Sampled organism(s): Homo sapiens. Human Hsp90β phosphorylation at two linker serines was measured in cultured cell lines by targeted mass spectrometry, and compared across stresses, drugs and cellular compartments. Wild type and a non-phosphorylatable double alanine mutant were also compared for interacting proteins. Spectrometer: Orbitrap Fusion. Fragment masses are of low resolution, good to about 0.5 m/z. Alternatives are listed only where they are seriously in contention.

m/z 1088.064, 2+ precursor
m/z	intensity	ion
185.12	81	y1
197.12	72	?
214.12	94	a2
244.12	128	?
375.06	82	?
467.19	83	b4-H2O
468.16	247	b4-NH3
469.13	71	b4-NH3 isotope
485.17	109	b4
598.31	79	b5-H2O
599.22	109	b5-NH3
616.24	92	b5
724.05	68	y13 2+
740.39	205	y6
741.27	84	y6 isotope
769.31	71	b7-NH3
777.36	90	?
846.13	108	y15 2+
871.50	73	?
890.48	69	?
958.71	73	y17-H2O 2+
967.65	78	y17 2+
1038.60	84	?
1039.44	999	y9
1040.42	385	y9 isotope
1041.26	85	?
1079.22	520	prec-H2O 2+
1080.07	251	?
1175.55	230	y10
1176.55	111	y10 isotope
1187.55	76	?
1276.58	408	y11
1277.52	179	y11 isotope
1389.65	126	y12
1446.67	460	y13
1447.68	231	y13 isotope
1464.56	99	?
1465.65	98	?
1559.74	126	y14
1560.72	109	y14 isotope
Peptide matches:
  QIQDMLGLTK[+8.0142]PAMPMQQAR[+10.0083] (almost certain, 99%)
Mods: a heavy SILAC label on K10 and a heavy SILAC label on R19; Calculated mass: 2174.1129 Da; Cleavages seen: 10 of 18; Source protein: Protein transport protein Sec23B (SEC23B, Q15437); Location: 199-217; Taxon: Homo sapiens; Residues the ladder does not order: Q1-I2, Q3-D4, P11-M13, P14-A18